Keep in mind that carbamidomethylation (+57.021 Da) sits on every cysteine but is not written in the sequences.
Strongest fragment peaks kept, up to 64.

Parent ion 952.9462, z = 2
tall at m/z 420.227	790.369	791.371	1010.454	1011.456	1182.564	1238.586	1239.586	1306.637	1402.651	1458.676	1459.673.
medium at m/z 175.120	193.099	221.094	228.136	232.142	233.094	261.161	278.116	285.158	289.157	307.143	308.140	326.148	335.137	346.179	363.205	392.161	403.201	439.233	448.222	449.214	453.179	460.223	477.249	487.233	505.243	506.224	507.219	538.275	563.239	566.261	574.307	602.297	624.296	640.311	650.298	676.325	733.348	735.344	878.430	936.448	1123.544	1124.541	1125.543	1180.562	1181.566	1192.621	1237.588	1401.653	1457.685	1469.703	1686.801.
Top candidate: GYGGLGYGGLGYGGLGGGCGR, probability 0.99
Molecular formula: C82H121N25O26S
Calculated mass: 1903.8635 Da
Explained intensity: 30%
Cleavages seen: 15 of 20
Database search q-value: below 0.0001
Observed mass: 1903.878 Da
Ions assigned:
- y_1, 175.120
- a_2, 193.099
- b_2, 221.094
- internal GGL, 228.136
- y_2, 232.142
- b_3, 278.116
- internal GGLG, 285.158
- a_4, 307.143
- b_4, 335.137
- a_5, 420.227
- b_5, 448.222
- a_6, 477.249
- b_6-H2O, 487.233
- b_6, 505.243
- y_6, 563.239
- b_7-H2O, 650.298
- y_7, 676.325
- y_8, 733.348
- y_9, 790.369
- y_11, 1010.454
- y_12, 1123.544
- y_13, 1180.562
- y_14, 1237.588

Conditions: Species sampled: Bombyx mori. Conditions of this sample: material: whole animal; time: egg, freshly laid (white); stage: egg. The protease here was trypsin. Instrument: Orbitrap Exploris 480, HCD.